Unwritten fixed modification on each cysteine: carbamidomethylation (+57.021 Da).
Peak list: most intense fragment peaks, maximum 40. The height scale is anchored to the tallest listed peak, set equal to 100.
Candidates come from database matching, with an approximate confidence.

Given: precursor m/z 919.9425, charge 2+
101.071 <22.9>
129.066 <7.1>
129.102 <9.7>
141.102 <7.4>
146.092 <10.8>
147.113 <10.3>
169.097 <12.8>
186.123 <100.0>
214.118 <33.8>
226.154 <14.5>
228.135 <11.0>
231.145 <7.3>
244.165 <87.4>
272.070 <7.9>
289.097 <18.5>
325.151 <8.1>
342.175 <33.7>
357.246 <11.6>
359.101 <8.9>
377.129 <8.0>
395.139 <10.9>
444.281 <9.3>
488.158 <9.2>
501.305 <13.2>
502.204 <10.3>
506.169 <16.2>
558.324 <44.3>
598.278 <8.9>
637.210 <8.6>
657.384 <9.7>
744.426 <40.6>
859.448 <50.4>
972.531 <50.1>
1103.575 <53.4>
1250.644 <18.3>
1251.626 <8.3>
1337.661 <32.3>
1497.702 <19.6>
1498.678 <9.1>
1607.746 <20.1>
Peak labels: 147.113 y1, 244.165 y2, 357.246 y3, 444.281 y4, 501.305 y5, 558.324 y6, 657.384 y7, 744.426 y8, 859.448 y9, 972.531 y10, 1103.575 y11, 1250.644 y12, 1337.661 y13, 1497.702 y14, 214.118 b2, 342.175 b3, 502.204 b4, 129.102 y1-H2O, 226.154 y2-H2O, 1607.746 y15-H2O, 325.151 b3-NH3, 186.123 a2, 228.135 internal VQ, 289.097 internal QC, 377.129 internal CSF-H2O, 395.139 internal CSF, 101.071 imm(Q)
Top candidate: NVQCSFMLDSVGGSLPK 99%
Formula: C78H127N21O26S2; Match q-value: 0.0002; Order not shown by the fragments: N1-V2

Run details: Protease for the digest: trypsin. Note that the instrument was Orbitrap Fusion Lumos.